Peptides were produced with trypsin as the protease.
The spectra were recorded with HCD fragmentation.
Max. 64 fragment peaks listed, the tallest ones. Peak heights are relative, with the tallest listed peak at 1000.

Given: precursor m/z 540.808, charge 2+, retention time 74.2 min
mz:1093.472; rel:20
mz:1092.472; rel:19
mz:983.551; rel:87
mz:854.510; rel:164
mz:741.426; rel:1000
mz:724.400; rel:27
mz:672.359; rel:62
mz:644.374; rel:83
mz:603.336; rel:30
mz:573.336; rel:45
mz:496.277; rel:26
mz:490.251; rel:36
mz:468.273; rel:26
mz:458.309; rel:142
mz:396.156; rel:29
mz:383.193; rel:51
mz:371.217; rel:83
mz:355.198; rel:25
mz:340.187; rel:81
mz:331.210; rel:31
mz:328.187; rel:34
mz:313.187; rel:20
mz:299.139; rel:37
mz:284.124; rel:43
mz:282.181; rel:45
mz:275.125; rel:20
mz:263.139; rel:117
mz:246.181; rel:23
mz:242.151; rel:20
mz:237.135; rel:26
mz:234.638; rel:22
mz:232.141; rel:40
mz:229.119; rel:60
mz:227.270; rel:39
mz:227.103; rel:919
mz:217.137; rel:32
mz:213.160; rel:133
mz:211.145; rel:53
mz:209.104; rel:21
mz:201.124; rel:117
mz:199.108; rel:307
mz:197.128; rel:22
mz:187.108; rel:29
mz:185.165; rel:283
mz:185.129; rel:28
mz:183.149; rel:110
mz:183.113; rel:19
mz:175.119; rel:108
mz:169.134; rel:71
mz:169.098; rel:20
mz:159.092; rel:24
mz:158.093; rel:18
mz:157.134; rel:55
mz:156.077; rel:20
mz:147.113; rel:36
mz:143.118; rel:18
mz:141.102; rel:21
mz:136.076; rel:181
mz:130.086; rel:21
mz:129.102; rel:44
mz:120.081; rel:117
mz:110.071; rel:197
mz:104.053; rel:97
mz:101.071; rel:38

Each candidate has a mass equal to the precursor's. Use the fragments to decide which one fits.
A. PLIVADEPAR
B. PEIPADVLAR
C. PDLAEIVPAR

The answer is PEIPADVLAR, option B. Ion matches (b and y): 3 for A, 10 for B and 2 for C.

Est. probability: 99%
What each peak is: 141.102 is PA-CO internal | 157.134 is LA-CO internal | 158.093 is y1-NH3 | 169.098 is PA internal | 175.119 is y1 | 183.149 is IP-CO internal | 185.129 is LA internal | 185.165 is VL-CO internal | 199.108 is a2 | 211.145 is IP internal | 213.160 is VL internal | 227.103 is b2 | 282.181 is IPA internal | 284.124 is PAD internal | 328.187 is DVL internal | 340.187 is b3 | 371.217 is y7++ | 383.193 is PADV internal | 458.309 is y4 | 496.277 is PADVL internal | 573.336 is y5 | 644.374 is y6 | 724.400 is y7-NH3 | 741.426 is y7 | 854.510 is y8 | 983.551 is y9